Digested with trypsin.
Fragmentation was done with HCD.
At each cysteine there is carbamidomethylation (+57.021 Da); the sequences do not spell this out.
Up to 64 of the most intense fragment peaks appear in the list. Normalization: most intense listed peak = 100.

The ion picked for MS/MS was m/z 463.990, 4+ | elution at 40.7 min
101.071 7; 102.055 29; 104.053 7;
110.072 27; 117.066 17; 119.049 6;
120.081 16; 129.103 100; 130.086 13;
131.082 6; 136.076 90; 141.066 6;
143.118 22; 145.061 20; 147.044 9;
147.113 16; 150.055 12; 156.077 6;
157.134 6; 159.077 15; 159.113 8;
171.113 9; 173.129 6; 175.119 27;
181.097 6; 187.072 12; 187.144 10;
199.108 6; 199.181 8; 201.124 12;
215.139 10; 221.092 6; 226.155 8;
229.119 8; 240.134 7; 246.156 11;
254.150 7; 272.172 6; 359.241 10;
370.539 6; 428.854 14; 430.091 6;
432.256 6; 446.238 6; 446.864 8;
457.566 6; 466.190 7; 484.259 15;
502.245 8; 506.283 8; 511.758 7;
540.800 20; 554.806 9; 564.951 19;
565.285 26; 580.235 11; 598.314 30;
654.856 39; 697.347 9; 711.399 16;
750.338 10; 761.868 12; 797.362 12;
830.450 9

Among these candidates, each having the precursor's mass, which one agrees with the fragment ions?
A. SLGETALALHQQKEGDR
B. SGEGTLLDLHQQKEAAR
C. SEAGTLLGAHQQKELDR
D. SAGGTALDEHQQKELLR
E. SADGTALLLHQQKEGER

The answer is SGEGTLLDLHQQKEAAR, option B. Compare the matched b and y ions: 2 for A, 10 for B, 1 for C, 2 for D and 4 for E.

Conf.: highly likely
Peak annotations:
ion	m/z
imm(Q)	101.071
imm(E)	102.055
imm(H)	110.072
a2	117.066
b2	145.061
y1	175.119
y2	246.156
y4	446.238
y8(2+)	484.259
y9(2+)	540.800
y10(2+)	598.314
y11(2+)	654.856
y12(2+)	711.399
y7	830.450